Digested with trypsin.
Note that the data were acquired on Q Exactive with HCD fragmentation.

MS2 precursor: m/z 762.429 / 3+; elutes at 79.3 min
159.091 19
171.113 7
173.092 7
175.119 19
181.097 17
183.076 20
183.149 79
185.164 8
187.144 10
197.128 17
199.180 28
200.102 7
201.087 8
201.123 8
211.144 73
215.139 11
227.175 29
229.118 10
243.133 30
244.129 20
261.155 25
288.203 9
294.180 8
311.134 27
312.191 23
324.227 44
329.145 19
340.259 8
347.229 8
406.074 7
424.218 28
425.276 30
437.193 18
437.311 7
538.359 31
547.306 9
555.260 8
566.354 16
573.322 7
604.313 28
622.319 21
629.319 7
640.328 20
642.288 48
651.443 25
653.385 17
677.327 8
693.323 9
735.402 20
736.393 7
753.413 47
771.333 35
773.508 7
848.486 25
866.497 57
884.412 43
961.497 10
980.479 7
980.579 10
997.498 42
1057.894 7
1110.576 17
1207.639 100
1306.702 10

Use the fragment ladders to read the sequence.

A neutral mass of 2284.265 Da follows from the precursor at m/z 762.429 with charge 3+.

y ladder from the C-terminus, baseline water + proton = 19.018:
y2 261.155: +242.137 = perhaps E + L/I, or K + N (order unknown)
y3 424.218: +163.063 = Y
y4 555.260: +131.042 = M
y5 642.288: +87.028 = S
y6 771.333: +129.045 = E
y7 884.412: +113.079 = L/I
y8 997.498: +113.086 = L/I
y9 1110.576: +113.078 = L/I
y10 1207.639: +97.063 = P
y11 1306.702: +99.063 = V
From the final y ion to the full peptide (MH+): 978.57 = unidentified residues

b series, N-terminal residue first, counted from a proton (1.007):
b2 201.087: +200.080 = perhaps A + E (order unknown)
b3 329.145: +128.058 = Q
b ion 640.328: +311.183 = unidentified residues
b ion 753.413: +113.085 = L/I
b ion 866.497: +113.084 = L/I

Joining the ladders at b 866.497 and y 1306.702: 113.08 = L/I

Partial sequence: [200.080 Da]Q[311.183 Da]LLLVPLLLESMY[242.137 Da]. L is written for L/I.

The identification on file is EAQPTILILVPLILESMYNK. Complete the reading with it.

EA accounts for the 200.080 gap (calc. 200.080).
PTI accounts for the 311.183 gap (calc. 311.185).
NK accounts for the 242.137 gap (calc. 242.138).
Whole peptide: calculated 2284.275 Da, measured 2284.265.

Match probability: 0.99
Assigned peaks: {"y2": 261.155, "y3": 424.218, "y4": 555.260, "y5": 642.288, "y6": 771.333, "y7": 884.412, "y8": 997.498, "y9": 1110.576, "y10": 1207.639, "y11": 1306.702, "b2": 201.087, "b3": 329.145, "b6": 640.328, "b7": 753.413, "b8": 866.497, "y2-NH3": 244.129, "y8-NH3": 980.479, "b2-H2O": 183.076, "b3-H2O": 311.134, "b6-H2O": 622.319, "b7-H2O": 735.402, "b7-NH3": 736.393, "b8-H2O": 848.486, "a2": 173.092, "int(PL-CO)": 183.149, "int(TI-CO)": 187.144, "int(VP)": 197.128, "int(IL-CO)": 199.180, "int(AQ)": 200.102, "int(PL)": 211.144, "int(TI)": 215.139, "int(IL)": 227.175, "int(LE)": 243.133, "int(PTI-H2O)": 294.180, "int(PTI)": 312.191, "int(PLI)": 324.227, "int(ILI)": 340.259, "int(PTIL)": 425.276, "int(PLIL)": 437.311, "int(PTILI)": 538.359, "int(PLILE)": 566.354, "int(PTILIL)": 651.443, "int(PLILES)": 653.385}